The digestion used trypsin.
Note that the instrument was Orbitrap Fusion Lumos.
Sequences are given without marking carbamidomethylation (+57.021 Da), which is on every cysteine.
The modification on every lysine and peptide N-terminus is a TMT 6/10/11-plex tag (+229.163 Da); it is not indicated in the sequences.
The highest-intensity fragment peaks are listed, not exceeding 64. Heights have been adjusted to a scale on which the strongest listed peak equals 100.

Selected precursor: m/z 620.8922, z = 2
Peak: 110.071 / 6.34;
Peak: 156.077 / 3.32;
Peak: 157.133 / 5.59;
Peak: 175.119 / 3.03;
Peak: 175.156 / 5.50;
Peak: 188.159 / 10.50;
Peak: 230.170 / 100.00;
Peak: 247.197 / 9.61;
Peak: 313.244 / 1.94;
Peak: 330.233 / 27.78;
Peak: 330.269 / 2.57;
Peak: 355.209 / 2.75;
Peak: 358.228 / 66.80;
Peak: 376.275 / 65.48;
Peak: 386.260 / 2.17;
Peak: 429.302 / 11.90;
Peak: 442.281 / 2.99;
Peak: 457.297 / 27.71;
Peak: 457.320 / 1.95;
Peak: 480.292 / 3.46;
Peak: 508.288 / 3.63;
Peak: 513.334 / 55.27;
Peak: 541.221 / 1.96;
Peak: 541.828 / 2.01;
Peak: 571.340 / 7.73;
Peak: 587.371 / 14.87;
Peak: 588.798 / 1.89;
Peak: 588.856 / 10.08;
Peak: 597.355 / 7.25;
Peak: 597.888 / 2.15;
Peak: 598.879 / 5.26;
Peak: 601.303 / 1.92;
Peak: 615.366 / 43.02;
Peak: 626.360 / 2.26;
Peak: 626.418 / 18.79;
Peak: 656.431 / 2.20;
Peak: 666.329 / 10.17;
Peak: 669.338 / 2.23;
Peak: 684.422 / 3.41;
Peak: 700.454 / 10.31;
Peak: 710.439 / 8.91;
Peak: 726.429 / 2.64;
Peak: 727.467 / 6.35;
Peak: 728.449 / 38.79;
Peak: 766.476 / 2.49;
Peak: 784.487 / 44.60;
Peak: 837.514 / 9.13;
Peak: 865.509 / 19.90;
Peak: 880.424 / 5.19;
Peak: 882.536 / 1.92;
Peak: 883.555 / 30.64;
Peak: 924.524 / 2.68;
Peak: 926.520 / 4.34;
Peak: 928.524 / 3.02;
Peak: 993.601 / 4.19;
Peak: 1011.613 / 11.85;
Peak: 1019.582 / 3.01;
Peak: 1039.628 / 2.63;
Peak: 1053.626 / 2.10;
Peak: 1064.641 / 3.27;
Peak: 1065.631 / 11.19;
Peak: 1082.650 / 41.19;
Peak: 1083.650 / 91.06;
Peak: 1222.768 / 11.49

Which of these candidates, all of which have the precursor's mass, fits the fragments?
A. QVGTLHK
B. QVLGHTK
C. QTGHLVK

A
b and y ion matches: 12 for A, 7 for B and 5 for C.

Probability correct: 99%
What each peak is: 230.170 = intact tag | 358.228 = b1 | 376.275 = y1 | 513.334 = y2 | 784.487 = y5 | 615.366 = b4 | 728.449 = b5 | 883.555 = y6 | 330.233 = a1 | 457.297 = b2 | 865.509 = b6 | 626.418 = y3 | 587.371 = a4 | 429.302 = a2 | 700.454 = a5 | 837.514 = a6 | 710.439 = b5-H2O | 597.355 = b4-H2O | 727.467 = y4 | 110.071 = Imm-H | 442.281 = y6++ | 766.476 = y5-H2O